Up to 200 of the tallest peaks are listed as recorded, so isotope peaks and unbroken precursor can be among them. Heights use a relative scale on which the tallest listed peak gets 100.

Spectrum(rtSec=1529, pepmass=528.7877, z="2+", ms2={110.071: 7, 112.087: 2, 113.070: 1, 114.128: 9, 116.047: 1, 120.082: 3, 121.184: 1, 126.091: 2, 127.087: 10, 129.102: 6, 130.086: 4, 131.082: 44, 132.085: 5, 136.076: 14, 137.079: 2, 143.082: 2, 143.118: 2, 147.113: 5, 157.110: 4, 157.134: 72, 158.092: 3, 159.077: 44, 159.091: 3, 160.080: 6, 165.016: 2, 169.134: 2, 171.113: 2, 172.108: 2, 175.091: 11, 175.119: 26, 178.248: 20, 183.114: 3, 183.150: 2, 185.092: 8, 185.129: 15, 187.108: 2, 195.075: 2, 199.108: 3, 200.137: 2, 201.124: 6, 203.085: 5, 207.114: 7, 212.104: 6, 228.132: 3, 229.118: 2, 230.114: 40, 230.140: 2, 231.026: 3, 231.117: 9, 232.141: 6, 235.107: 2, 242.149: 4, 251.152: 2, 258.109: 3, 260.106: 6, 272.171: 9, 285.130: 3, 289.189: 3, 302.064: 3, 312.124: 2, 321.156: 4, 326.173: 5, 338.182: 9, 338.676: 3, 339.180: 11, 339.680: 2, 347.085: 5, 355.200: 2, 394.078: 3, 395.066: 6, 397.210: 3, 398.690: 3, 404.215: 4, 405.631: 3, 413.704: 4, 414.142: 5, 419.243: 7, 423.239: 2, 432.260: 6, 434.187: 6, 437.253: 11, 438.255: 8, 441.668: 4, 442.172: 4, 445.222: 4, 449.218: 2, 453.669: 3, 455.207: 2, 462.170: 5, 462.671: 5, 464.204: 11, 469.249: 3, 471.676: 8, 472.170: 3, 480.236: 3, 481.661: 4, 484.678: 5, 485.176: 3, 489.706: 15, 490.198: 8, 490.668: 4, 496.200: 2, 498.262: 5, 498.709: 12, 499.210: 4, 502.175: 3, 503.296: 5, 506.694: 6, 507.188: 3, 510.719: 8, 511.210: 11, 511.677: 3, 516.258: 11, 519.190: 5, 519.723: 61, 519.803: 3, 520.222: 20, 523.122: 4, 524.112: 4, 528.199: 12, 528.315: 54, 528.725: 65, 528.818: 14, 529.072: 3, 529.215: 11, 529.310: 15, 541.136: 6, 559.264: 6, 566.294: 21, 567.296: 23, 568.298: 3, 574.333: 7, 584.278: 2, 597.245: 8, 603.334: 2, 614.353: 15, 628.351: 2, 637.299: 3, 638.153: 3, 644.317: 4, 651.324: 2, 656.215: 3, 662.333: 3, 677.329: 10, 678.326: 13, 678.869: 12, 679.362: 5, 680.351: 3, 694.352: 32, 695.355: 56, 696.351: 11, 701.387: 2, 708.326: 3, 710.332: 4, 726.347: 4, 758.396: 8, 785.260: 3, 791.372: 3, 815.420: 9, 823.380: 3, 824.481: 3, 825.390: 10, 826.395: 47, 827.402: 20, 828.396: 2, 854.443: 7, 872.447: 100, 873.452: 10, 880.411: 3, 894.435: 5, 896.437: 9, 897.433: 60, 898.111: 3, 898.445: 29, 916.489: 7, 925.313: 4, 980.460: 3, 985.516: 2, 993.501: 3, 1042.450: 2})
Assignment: AIGGGSPIDAAK
Reliability: firm
Formula: C45H77N13O16; Theoretical neutral mass: 1055.5611 Da; Precursor error: -0.3 ppm; Observed mass: 1055.561 Da; Peptide ends: one end was not made by the enzyme; Residues whose order the peaks leave open: P7-I8
Assigned peaks: 129.102 is y(1)-H2O; 130.086 is y(1)-NH3; 147.113 is y(1); 157.134 is a(2); 185.129 is b(2); 201.124 is y(2)-NH3; 228.132 is internal IGG; 242.149 is b(3); 258.109 is internal DAA; 289.189 is y(3); 326.173 is internal PID; 338.182 is b(5)-H2O; 355.200 is internal GSPI; 397.210 is internal PIDA; 404.215 is y(4); 614.353 is y(6); 701.387 is y(7); 758.396 is y(8); 815.420 is y(9); 854.443 is y(10)-H2O; 872.447 is y(10); 873.452 is y(10) isotope; 985.516 is y(11)

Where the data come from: Sample: Moorella thermoacetica ATCC 39073. Sample details: strain: ATCC 39073. The sample was digested using trypsin. These are HCD spectra acquired on Orbitrap Fusion Lumos.